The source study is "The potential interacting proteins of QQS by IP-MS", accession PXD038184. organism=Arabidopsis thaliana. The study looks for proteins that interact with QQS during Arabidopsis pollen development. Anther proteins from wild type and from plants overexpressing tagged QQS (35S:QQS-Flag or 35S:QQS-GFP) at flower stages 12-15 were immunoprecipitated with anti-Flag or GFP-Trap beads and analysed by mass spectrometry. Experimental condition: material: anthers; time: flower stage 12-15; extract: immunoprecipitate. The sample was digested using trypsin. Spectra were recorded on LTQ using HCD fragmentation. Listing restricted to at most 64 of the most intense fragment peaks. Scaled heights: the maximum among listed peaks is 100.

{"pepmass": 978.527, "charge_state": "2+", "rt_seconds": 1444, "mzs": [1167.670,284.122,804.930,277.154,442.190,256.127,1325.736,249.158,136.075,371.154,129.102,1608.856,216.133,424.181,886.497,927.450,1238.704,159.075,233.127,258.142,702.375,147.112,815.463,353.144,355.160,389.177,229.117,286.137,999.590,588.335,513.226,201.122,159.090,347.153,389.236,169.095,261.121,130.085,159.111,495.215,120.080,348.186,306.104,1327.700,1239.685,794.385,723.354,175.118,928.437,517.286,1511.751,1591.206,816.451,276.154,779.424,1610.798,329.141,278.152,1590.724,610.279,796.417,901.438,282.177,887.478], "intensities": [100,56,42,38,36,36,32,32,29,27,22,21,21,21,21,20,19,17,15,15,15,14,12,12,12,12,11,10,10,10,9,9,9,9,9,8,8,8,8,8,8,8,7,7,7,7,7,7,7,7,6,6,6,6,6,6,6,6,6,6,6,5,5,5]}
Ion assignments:
147.112 → y1 +K
276.154 → y2 +E
389.236 → y3 +I
588.335 → y5 +AQ
702.375 → y6 +N
815.463 → y7 +L
886.497 → y8 +A
1167.670 → y11 +PAL
1238.704 → y12 +A
1325.736 → y13 +S
1608.856 → y15 +PE[+57.0215]
804.930 → y15²⁺
277.154 → b2 +LY
129.102 → y1-H2O
130.085 → y1-NH3
258.142 → y2-H2O
796.417 → y15-NH3²⁺
249.158 → a2
159.075 → internal SA
169.095 → internal AP
256.127 → internal SAP
284.122 → internal PE[+57.0215]
353.144 → internal PE[+57.0215]S-H2O
355.160 → internal APE[+57.0215]
371.154 → internal PE[+57.0215]S
442.190 → internal APE[+57.0215]S
610.279 → internal PE[+57.0215]SAPA
136.075 → imm. Y
Best match: LYAPE[+57.0215]SAPALALNAQIEK - 75%